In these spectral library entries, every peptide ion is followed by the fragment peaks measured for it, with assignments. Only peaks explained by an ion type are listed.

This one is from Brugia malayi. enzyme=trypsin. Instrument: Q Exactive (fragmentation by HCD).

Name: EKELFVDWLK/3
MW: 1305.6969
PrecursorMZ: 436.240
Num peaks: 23
102.055 4 a1
120.081 100 immonium F
129.102 35 y1-H2O
130.086 13 y1-NH3
147.113 16 y1
159.091 44 immonium W
215.102 2 internal VD
215.138 4 internal EL-CO
240.134 18 b2-H2O
242.186 3 y2-H2O
243.134 4 internal EL
258.144 10 b2
260.196 15 y2
274.118 22 internal DW-CO
302.113 21 internal DW
369.176 11 b3-H2O
401.181 8 internal VDW
446.275 12 y3
482.260 10 b4-H2O
561.302 33 y4
629.328 10 b5-H2O
647.337 3 b5
660.370 21 y5
Match probability: 0.99